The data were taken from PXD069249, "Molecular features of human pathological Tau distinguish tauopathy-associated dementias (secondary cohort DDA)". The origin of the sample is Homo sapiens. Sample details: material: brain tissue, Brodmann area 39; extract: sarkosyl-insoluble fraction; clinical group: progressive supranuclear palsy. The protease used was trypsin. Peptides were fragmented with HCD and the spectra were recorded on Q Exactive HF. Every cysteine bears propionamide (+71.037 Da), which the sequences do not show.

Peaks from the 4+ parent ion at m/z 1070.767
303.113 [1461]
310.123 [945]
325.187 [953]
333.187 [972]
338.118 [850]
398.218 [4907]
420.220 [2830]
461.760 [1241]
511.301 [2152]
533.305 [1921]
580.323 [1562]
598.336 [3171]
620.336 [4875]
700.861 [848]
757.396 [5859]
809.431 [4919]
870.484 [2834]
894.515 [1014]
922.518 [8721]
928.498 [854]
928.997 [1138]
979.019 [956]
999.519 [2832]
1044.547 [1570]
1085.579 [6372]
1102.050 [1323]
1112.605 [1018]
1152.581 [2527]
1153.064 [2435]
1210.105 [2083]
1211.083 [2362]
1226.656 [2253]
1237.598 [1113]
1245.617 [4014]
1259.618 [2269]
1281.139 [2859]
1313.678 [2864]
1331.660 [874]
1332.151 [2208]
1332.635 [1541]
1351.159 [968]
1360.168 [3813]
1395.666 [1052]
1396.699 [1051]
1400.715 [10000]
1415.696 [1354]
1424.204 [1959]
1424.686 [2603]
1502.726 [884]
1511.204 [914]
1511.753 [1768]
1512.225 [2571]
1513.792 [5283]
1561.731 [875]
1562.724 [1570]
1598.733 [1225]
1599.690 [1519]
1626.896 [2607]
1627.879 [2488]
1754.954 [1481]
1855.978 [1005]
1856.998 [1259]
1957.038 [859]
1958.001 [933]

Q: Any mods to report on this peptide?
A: Nope.

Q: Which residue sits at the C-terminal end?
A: R, arginine.

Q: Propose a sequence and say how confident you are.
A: IHFISPNIYCCGAGTAADTDMTTQLISSNLELHSLSTGR [0.99]

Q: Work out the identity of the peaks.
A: 303.11 = int CGA, 310.12 = int YC-28, 325.19 = int PNI, 333.19 = y3, 338.12 = int YC, 398.22 = b3, 420.22 = y4, 461.76 = b8^2+, 511.30 = b4, 533.31 = y5, 580.32 = b5-18, 598.34 = b5, 620.34 = y6, 700.86 = y13^2+, 757.40 = y7, 809.43 = b7, 870.48 = y8, 894.52 = a8, 922.52 = b8, 928.50 = y17^2+, 929.00 = y17^2+ M+1, 979.02 = y18^2+, 999.52 = y9, 1044.55 = y19^2+, 1085.58 = b9, 1102.05 = y20^2+, 1112.61 = y10, 1152.58 = y21^2+, 1210.11 = y22^2+, 1226.66 = y11, 1245.62 = y23^2+, 1259.62 = b10, 1281.14 = y24^2+, 1313.68 = y12, 1331.66 = y25^2+, 1332.15 = y25^2+ M+1, 1351.16 = y26-18^2+, 1360.17 = y26^2+, 1395.67 = y27^2+, 1400.72 = y13, 1415.70 = y28-17^2+, 1424.20 = y28^2+, 1502.73 = y29-17^2+, 1511.20 = y29^2+, 1513.79 = y14, 1561.73 = b13, 1562.72 = b13 M+1, 1626.90 = y15, 1754.95 = y16, 1855.98 = y17, 1957.04 = y18